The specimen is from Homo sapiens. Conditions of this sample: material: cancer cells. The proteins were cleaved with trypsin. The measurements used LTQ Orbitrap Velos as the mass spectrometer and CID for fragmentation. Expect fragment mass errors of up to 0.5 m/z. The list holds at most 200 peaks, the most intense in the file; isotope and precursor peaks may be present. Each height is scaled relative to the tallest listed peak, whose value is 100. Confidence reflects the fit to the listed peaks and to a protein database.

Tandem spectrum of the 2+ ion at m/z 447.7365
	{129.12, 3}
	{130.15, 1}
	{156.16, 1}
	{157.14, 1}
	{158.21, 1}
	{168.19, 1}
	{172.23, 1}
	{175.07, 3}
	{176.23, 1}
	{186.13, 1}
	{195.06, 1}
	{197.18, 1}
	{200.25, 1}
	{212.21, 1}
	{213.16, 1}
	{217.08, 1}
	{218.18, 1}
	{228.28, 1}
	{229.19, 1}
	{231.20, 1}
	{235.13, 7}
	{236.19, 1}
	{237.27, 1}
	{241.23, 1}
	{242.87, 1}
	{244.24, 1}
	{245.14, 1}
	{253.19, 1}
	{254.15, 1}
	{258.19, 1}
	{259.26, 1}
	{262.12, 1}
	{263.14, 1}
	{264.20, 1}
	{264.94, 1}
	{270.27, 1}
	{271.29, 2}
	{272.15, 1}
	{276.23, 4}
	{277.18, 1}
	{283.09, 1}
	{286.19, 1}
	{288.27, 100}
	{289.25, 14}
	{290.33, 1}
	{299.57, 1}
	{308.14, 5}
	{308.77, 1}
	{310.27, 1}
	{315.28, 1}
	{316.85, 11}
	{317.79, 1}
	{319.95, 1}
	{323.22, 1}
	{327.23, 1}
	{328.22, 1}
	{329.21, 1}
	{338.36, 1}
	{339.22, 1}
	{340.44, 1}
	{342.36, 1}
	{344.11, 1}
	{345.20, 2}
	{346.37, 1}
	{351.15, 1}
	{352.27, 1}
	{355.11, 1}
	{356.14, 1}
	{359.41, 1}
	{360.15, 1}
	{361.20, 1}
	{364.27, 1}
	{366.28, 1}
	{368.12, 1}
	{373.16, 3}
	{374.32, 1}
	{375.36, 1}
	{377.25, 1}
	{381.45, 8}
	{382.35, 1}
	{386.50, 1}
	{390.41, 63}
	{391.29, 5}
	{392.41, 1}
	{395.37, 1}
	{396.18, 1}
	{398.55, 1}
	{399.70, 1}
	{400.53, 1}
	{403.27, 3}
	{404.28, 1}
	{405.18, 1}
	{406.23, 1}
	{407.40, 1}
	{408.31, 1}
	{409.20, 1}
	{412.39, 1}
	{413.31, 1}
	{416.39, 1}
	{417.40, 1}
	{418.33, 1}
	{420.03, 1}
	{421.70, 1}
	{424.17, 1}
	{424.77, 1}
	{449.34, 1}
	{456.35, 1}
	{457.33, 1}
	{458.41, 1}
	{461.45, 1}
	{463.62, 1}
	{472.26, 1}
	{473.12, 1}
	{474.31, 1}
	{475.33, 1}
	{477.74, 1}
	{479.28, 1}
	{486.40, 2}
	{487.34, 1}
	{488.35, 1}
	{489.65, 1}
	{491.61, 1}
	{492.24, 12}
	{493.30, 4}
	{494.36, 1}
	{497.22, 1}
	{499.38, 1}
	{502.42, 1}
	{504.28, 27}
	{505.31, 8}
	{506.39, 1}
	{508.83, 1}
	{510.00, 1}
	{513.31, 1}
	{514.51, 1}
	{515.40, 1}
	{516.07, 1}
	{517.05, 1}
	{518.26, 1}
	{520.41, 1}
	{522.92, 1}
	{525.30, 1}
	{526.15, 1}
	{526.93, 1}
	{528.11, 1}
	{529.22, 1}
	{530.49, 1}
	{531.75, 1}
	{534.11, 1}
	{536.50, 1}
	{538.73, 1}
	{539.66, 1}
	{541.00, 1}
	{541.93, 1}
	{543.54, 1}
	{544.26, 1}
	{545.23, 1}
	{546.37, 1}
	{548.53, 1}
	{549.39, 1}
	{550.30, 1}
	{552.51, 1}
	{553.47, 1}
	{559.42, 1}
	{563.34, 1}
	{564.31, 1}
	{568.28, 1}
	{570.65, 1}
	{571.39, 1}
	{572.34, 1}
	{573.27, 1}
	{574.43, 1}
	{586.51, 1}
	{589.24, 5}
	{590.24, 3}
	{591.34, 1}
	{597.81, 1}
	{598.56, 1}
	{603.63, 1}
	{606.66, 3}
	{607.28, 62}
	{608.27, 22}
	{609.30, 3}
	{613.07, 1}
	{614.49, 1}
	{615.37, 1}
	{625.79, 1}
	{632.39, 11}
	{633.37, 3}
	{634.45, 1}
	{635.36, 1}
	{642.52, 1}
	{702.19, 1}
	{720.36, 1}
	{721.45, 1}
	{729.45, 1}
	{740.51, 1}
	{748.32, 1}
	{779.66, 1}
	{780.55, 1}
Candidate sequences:
1. DFKTDLR (confidence 99%)
PTMs: none
Precursor mass error: -2.5 ppm
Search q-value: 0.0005
Neutral mass: 893.458 Da
Peptide ends: one end was not made by the enzyme
Stretches of unproven order: none
Annotation:
y1: 175.07
a2: 235.13
y2-NH3: 271.29
y2: 288.27
y5^2: 316.85
b3-H2O: 373.16
b3-H2O iso1: 374.32
y6^2: 390.41
y3: 403.27
y3 iso1: 404.28
b4: 492.24
b4 iso1: 493.30
y4: 504.28
y4 iso1: 505.31
b5-H2O: 589.24
b5: 607.28
b5 iso1: 608.27
y5: 632.39
y5 iso1: 633.37